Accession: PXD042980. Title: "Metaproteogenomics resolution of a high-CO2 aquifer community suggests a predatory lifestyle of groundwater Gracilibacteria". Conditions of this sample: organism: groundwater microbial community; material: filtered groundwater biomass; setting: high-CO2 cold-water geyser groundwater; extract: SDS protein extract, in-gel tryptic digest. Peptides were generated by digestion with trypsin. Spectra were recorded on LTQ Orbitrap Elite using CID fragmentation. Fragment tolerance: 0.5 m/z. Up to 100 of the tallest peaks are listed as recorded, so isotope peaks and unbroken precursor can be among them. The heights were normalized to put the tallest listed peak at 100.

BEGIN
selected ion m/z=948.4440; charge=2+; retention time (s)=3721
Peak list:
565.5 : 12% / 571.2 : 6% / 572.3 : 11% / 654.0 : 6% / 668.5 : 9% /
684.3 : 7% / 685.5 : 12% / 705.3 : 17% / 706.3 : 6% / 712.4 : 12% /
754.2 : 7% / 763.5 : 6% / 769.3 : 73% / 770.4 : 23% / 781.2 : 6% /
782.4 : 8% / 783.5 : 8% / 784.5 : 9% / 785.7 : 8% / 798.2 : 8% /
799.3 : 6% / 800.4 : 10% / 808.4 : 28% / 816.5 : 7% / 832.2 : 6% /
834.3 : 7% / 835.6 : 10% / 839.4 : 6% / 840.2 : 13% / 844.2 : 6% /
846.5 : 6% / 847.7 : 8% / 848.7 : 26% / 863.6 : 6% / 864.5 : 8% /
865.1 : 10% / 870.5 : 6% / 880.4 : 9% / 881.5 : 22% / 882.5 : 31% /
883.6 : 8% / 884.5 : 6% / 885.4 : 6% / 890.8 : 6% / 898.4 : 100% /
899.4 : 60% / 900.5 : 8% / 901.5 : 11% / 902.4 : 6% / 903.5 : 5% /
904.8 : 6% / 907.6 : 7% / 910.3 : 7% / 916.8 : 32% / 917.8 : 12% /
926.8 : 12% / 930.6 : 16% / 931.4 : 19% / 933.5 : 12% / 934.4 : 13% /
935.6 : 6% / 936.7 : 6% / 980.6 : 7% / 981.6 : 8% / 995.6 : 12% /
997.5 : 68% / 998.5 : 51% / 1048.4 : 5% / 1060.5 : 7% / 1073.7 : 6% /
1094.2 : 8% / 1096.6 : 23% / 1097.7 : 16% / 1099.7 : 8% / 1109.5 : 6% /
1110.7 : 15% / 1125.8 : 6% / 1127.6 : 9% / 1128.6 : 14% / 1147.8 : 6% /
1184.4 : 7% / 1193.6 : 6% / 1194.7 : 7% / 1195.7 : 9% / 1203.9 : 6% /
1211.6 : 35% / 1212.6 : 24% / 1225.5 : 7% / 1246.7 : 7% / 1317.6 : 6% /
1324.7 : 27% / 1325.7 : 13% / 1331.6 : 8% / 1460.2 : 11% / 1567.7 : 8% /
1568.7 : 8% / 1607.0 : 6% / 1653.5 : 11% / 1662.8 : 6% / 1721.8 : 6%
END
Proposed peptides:
#1 SLQNELDVVEGM(+15.99)QFDR | 0.99
Mods: oxidation on M12; Calculated mass: 1894.8731 Da; Share of listed intensity explained: 49%; Bond coverage: 11 of 15; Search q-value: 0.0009; Neutral mass: 1894.873 Da; Order taken from the database: S1-L2, N4-E5, Q13-D15
Fragment matches: y7 (898.4), y6 (769.3), y8 (997.5), y10 (1211.6), b8-NH3 (882.5), y11 (1324.7), y14²⁺ (848.7), y10 isotope (1212.6), y6 isotope (770.4), y9 (1096.6), b8-H2O (881.5), y9 isotope (1097.7), b10-NH3 (1110.7), y11 isotope (1325.7), y5 (712.4), y4 (565.5), b6 (685.5), b5 (572.3), b7 (800.4), b10 (1127.6), y13²⁺ (784.5), y7-H2O (880.4), b6-NH3 (668.5), b7-NH3 (783.5), y13 isotope (1568.7), b7-H2O (782.4), y13 (1567.7), b8-NH3 isotope (883.6), b12 (1331.6), b9-H2O (980.6), b15 (1721.8), y10-H2O (1193.6)